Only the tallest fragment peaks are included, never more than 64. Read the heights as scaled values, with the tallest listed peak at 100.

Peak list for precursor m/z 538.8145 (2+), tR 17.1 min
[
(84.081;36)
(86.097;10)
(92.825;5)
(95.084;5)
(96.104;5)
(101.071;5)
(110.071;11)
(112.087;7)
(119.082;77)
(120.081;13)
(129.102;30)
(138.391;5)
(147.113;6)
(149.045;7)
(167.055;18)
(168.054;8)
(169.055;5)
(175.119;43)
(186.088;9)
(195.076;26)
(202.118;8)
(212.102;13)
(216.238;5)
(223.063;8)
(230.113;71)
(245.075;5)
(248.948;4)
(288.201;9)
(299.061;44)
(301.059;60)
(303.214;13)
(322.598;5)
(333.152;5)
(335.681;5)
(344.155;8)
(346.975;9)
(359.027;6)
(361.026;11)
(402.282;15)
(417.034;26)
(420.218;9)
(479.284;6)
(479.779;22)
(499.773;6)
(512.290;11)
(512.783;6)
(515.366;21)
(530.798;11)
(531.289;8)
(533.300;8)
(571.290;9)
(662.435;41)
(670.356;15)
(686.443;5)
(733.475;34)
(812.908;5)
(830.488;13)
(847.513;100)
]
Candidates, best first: {"TQNAFLVKR": 0.99}
Bonds covered: 7 of 8; Protein: Ribosomal eL28/Mak16 domain-containing protein (ASPBRDRAFT_198802, A0A1L9UC31); Taxon: Aspergillus brasiliensis; Measured neutral mass: 1075.614 Da
Interpreted peaks:
- 84.081: immonium K-NH3
- 86.097: immonium L/I
- 101.071: immonium Q
- 112.087: immonium R-NH3
- 120.081: immonium F
- 175.119: y1
- 186.088: internal NA
- 202.118: a2
- 212.102: b2-H2O
- 230.113: b2
- 303.214: y2
- 344.155: b3
- 402.282: y3
- 479.779: y8-NH3^2+
- 515.366: y4
- 662.435: y5
- 733.475: y6
- 830.488: y7-NH3
- 847.513: y7

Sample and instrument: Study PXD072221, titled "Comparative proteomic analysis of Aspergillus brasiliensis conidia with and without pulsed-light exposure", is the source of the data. The sample originates from Aspergillus brasiliensis CBS 101740. The sample: strain: CBS 101740; material: conidia; treatment: pulsed light; dose: 1.24 J/cm2. Protein cleavage by trypsin. Mass spectrometer: Q Exactive HF.